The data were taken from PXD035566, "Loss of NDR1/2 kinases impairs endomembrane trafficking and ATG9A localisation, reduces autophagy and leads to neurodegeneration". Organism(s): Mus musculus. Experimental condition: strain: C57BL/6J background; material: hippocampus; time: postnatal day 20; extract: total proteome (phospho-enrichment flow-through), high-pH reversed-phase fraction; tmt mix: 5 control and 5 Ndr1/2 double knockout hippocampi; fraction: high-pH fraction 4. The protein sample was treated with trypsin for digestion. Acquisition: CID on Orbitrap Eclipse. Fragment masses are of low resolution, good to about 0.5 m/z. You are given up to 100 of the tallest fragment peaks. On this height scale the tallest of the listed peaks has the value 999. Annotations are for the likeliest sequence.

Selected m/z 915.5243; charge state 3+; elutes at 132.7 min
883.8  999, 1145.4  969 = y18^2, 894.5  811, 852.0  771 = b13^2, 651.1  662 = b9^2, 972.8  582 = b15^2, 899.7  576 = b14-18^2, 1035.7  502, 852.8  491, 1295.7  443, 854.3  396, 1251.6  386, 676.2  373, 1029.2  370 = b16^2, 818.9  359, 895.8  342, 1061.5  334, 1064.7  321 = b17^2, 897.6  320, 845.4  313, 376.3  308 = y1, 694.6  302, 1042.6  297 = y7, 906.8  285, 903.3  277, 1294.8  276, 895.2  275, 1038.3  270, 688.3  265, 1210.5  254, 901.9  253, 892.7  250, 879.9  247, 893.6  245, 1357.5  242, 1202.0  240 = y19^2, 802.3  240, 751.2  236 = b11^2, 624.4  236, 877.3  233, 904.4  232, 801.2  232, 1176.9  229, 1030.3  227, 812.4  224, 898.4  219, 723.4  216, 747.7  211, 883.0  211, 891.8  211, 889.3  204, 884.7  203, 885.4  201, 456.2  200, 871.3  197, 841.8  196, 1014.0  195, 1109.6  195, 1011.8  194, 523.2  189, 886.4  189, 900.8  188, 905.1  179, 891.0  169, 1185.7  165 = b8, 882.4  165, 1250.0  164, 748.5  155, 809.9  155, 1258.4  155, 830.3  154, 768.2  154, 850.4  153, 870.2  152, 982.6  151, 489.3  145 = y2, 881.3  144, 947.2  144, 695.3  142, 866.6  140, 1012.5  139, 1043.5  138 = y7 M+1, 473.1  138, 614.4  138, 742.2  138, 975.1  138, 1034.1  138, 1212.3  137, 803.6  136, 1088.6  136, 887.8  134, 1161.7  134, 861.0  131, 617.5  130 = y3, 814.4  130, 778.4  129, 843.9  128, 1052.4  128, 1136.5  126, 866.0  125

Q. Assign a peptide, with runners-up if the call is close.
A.
- (+229.16)-LLPYAERLDAESDLQLAQIK(+229.16): 0.99

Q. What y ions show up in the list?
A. y1, y2, y3, y7, y18 and y19.